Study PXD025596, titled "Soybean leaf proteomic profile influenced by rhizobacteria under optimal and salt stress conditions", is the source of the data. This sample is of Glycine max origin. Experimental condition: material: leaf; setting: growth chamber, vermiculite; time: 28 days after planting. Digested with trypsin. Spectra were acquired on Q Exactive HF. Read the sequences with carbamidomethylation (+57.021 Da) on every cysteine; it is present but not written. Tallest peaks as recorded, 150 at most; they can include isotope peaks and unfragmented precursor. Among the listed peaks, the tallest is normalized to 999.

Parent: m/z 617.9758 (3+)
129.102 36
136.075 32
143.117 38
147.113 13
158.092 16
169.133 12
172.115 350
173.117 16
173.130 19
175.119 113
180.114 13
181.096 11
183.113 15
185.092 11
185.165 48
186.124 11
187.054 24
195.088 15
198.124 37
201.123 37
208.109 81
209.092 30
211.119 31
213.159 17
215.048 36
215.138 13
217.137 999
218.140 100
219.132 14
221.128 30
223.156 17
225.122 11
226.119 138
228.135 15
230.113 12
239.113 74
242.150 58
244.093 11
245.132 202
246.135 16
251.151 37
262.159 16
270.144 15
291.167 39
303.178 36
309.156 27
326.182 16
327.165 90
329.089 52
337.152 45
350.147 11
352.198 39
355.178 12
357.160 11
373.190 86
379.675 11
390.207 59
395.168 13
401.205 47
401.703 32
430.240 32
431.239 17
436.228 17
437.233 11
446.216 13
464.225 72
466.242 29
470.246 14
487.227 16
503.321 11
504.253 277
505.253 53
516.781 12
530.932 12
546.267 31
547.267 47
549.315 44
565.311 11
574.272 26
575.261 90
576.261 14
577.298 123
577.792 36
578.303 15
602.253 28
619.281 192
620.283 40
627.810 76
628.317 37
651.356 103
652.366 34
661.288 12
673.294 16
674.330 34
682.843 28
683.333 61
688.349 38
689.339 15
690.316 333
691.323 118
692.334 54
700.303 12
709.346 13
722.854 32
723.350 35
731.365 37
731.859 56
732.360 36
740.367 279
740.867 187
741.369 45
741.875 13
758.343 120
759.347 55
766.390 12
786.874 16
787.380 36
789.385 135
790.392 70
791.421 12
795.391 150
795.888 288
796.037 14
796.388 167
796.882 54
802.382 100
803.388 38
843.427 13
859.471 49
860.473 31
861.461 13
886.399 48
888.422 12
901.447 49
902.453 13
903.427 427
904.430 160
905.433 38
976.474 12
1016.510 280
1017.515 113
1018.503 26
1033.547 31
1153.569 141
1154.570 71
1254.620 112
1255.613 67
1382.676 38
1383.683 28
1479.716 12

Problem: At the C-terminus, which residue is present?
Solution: That is arginine (R).

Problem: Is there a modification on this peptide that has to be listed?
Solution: The answer is no.

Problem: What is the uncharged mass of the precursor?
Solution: Neutral mass = 3 × (m/z − 1.00728) = 1850.906 Da.

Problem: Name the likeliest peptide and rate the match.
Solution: MIQPQTHLNVADNSGAR (confidence 0.99)

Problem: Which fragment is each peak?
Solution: 158.092 y1-NH3, 175.119 y1, 198.124 internal QP-CO, 211.119 internal TH-CO, 217.137 a2, 218.140 a2 M+1, 223.156 internal HL-CO, 226.119 internal QP, 228.135 internal LN, 230.113 internal QT, 239.113 internal TH, 242.150 internal IQ, 245.132 b2, 246.135 b2 M+1, 251.151 internal HL, 303.178 y3, 309.156 internal PQT-H2O, 327.165 internal PQT, 337.152 y7-NH3++, 352.198 internal THL, 355.178 b3-H2O, 373.190 b3, 390.207 y4, 464.225 internal PQTH, 466.242 b8-H2O++, 470.246 b4, 487.227 y5-NH3, 504.253 y5, 505.253 y5 M+1, 602.253 y6-NH3, 627.810 y12++, 628.317 y12++ M+1, 673.294 y7-NH3, 682.843 y13-H2O++, 683.333 y13-NH3++, 690.316 y7, 691.323 y7 M+1, 722.854 b13-H2O++, 723.350 b13-NH3++, 731.365 y14-H2O++, 731.859 b13++, 732.360 b13++ M+1, 740.367 y14++, 740.867 y14++ M+1, 741.369 y14++ M+2, 741.875 y14++ M+3, 789.385 y8, 790.392 y8 M+1, 795.391 y15-H2O++, 795.888 y15-NH3++, 796.388 y15-NH3++ M+1, 886.399 y9-NH3, 903.427 y9, 904.430 y9 M+1, 905.433 y9 M+2, 1016.510 y10, 1017.515 y10 M+1, 1153.569 y11, 1154.570 y11 M+1, 1254.620 y12, 1255.613 y12 M+1, 1382.676 y13, 1383.683 y13 M+1, 1479.716 y14